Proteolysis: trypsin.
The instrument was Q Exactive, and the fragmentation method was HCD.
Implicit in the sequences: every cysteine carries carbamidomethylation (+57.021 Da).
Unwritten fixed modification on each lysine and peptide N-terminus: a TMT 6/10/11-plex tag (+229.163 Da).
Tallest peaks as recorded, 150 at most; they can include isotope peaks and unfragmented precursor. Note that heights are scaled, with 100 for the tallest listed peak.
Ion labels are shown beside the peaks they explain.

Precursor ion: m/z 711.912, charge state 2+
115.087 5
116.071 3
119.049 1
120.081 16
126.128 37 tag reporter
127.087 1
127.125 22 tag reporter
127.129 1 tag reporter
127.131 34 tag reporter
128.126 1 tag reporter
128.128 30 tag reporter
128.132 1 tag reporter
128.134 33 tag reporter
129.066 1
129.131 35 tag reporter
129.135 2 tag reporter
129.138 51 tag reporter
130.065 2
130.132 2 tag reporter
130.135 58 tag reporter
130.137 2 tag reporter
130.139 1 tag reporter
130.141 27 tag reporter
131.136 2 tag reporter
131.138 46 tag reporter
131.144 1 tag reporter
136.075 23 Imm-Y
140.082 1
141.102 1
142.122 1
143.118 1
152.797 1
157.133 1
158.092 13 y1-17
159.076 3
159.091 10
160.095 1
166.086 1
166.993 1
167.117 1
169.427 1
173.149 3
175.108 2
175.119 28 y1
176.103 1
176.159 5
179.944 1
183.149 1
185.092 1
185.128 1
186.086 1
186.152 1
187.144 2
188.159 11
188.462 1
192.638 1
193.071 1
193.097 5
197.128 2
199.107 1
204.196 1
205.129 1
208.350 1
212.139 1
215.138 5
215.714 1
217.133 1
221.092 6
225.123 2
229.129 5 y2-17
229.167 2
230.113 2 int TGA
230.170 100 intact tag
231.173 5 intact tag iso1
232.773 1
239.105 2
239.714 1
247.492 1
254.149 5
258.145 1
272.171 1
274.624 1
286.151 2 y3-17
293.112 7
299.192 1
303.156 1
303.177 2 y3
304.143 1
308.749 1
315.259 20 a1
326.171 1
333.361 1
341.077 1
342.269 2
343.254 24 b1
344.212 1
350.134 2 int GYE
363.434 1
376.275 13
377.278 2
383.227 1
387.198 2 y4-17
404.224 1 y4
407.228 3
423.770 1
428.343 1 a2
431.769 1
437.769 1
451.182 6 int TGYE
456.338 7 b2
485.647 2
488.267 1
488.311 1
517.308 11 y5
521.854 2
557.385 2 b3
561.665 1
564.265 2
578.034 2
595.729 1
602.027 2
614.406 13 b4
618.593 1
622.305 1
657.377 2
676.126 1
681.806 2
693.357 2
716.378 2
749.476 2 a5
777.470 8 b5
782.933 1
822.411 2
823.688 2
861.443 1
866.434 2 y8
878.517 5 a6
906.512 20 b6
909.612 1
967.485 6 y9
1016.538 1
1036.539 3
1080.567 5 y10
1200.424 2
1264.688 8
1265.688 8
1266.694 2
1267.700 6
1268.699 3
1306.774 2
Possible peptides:
1) ILTGYEITGAR (99%)
Formula: C61[13C]4H108N15[15N]O19 | Theoretical neutral mass: 1421.8081 Da | Explained intensity: 75% | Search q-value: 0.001 | Order not fixed by the main ion series: G9-A10